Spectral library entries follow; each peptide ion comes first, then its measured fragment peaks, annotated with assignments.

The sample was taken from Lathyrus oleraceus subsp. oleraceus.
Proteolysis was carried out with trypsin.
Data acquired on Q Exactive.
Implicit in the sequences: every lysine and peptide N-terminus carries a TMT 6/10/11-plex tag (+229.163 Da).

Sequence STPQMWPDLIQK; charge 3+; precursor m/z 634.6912
110.071 6
115.087 2
120.081 9
132.081 10
136.076 8
159.092 94 imm W
170.060 5
173.149 5
185.092 10 int(PD-CO)
187.086 8
188.160 3
199.180 3
201.123 4
213.087 44 int(PD)
226.118 7 int(PQ)
230.170 56 tag ion
248.181 3
253.247 75
255.250 57
257.257 40
259.266 27
266.668 3
289.207 3 a1
298.176 3
317.202 14 b1
326.171 23 int(PDL)
351.312 3
367.228 3
374.224 7
376.275 44 y1
382.140 2
390.255 13 a2
393.249 3
400.239 5 b2-H2O
418.250 49 b2
445.262 2
471.277 3
473.329 4
486.324 4 y2-H2O
487.307 25 a3
489.360 2
490.319 4
504.334 60 y2
514.317 2
515.302 6 b3
530.350 3
532.329 13
566.325 3
605.346 3
615.366 35 a4
617.419 27 y3
625.352 2 b4-H2O
643.361 100 b4
660.386 2
698.404 3
713.393 2
730.503 13 y4
746.407 36 a5
774.402 56 b5
831.422 5
845.529 9 y5
932.484 10 a6
942.582 19 y6
960.481 7 b6
ID confidence: very high

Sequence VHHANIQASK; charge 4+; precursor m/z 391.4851
110.072 35 imm H
112.087 3
113.071 2
114.102 3
115.087 5
116.070 4
117.166 3
117.489 3
117.532 3
120.081 3
124.374 3
149.023 100
151.507 3
159.104 4
167.034 7
173.280 4
175.119 29
175.156 5
182.049 4
199.833 4
209.103 6
230.170 57 tag ion
247.196 12
248.181 9
253.248 77
255.257 72
256.311 4
259.267 60
264.084 6
281.508 4
283.952 5
286.150 5
288.184 9
290.146 6
301.244 10 a1
323.146 7 int(HAN)
324.204 5
329.237 15 b1
338.202 2
347.723 5
355.525 5
372.211 11
376.275 23 y1
380.723 19
385.095 6
428.755 8
451.263 7 b6²⁺
454.198 8
463.308 32 y2
466.297 54 b2
603.356 35 b3
653.335 8
654.333 24
661.953 11
674.393 22 b4
788.436 52 b5
828.654 8
1339.069 11
1493.470 13
ID confidence: very high